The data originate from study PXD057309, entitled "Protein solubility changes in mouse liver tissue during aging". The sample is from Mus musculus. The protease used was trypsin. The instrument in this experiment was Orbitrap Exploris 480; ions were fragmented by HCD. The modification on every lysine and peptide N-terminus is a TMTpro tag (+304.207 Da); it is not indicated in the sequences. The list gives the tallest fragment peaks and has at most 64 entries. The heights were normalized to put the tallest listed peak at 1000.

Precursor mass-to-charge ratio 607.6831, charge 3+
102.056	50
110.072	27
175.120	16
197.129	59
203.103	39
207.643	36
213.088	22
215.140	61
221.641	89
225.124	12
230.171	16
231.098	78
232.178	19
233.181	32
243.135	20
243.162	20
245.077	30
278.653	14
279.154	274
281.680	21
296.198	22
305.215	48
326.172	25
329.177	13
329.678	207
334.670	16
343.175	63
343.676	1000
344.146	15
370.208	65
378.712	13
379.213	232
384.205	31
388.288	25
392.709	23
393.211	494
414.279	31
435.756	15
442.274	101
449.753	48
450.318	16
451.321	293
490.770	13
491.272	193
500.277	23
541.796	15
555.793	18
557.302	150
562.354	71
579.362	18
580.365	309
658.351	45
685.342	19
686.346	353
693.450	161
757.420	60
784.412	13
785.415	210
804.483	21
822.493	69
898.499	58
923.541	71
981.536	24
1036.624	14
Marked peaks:
ion	m/z
immonium E	102.056
immonium H	110.072
internal-LT-H2O	197.129
internal-TE-CO	203.103
internal-TE-H2O	213.088
internal-LT	215.140
b_1++	221.641
internal-EL-H2O	225.124
internal-TE	231.098
internal-EL	243.135
internal-DE	245.077
b_2++	279.154
y_2-H2O++	281.680
whole tag	305.215
b_3-H2O++	334.670
b_3++	343.676
internal-DEV	344.146
b_4-H2O++	384.205
b_4++	393.211
a_1	414.279
b_1	442.274
b_5++	449.753
y_1	451.321
b_6-H2O++	491.272
b_6++	500.277
b_7-H2O++	555.793
b_2	557.302
y_2-H2O	562.354
y_2	580.365
a_3	658.351
b_3	686.346
y_3	693.450
a_4	757.420
b_4	785.415
y_4-H2O	804.483
y_4	822.493
b_5	898.499
y_5	923.541
b_6-H2O	981.536
y_6	1036.624
Peptide call: HDEVLTELEK
Confidence in the match: very high
Other possibilities: -
Modifications: only the fixed ones; Molecular formula: C68[13C]14H135N15[15N]4O26; Error: +5.4 ppm; Intensity explained: 83%; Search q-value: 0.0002; From protein: FERM, ARHGEF and pleckstrin domain-containing protein 2 (Farp2, Q91VS8); Protein positions: 643-652; Species: Mus musculus; Residues whose order the peaks leave open: none